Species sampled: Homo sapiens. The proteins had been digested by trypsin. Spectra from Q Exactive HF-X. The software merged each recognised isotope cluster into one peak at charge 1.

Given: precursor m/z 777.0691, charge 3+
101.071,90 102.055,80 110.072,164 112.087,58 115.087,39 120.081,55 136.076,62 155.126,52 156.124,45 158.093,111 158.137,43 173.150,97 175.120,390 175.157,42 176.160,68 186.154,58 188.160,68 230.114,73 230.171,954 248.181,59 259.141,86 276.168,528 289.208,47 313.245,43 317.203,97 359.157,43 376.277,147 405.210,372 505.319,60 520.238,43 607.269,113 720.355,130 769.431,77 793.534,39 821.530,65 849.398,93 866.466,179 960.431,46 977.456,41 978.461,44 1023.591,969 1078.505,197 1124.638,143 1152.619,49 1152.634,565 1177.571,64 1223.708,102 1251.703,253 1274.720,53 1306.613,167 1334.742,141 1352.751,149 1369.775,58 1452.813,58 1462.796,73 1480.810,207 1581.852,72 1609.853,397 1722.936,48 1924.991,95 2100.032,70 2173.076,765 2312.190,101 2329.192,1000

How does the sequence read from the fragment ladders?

Precursor record: m/z 777.0691 | charge 3+ | neutral mass 2328.185 Da.

Series: y; read from: C-terminus; start: water plus a proton (19.018):
y1 175.120: +156.102 = R
y2 276.168: +101.048 = T
y3 405.210: +129.042 = E
y4 520.238: +115.028 = D
y5 607.269: +87.031 = S
y6 720.355: +113.086 = L/I
y7 849.398: +129.043 = E
y8 977.456: +128.058 = Q
y9 1078.505: +101.049 = T
y10 1177.571: +99.066 = V
y11 1306.613: +129.042 = E
Step from the final y ion to the whole peptide (MH+): 1022.58 = an unread stretch

b ladder as read from the N-terminus, with a proton (1.007) as the base:
b1 317.203: +316.196 = S with the terminal +229.16
b3 821.530: +504.327 = a gap that may be F + K(+229.16) (this step gives no order)
b5 1023.591: +202.061 = a gap that may be A + M, or D + S (this step gives no order)
b6 1152.634: +129.043 = E
b7 1251.703: +99.069 = V
b8 1352.751: +101.048 = T
b9 1480.810: +128.059 = Q
b10 1609.853: +129.043 = E
b11 1722.936: +113.083 = L/I
b13 1924.991: +202.055 = a gap that may be D + S (this step gives no order)
From the final b ion to the full peptide (MH+, water subtracted): 386.19 = an unread stretch

Together the steps give (+229.16)-S[gap 504.327][gap 202.061]EVTQELSDETR, with each open stretch written as its mass. Leu and Ile weigh the same, so both are written L.

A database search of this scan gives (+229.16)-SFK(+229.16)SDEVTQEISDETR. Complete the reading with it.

- FK(+229.16): calculated 504.326, observed 504.327
- SD: calculated 202.059, observed 202.061
Total: 2328.185 Da calculated, 2328.185 Da from the precursor.

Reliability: 99%
Peaks accounted for: Q immonium at 101.07 | E immonium at 102.06 | R-NH3 immonium at 112.09 | F immonium at 120.08 | y1-NH3 at 158.09 | y1 at 175.12 | int(TQ) at 230.11 | intact tag at 230.17 | y2-NH3 at 259.14 | y2 at 276.17 | a1 at 289.21 | b1 at 317.20 | int(TQE) at 359.16 | y3 at 405.21 | y4 at 520.24 | y5 at 607.27 | y6 at 720.36 | a3 at 793.53 | b3 at 821.53 | y7 at 849.40 | y8-NH3 at 960.43 | y8 at 977.46 | y8 isotope at 978.46 | b5 at 1023.59 | y9 at 1078.51 | a6 at 1124.64 | b6 at 1152.63 | y10 at 1177.57 | a7 at 1223.71 | b7 at 1251.70 | y11 at 1306.61 | b8-H2O at 1334.74 | b8 at 1352.75 | a9 at 1452.81 | b9-H2O at 1462.80 | b9 at 1480.81 | a10 at 1581.85 | b10 at 1609.85 | b11 at 1722.94 | b13 at 1924.99 | prec at 2329.19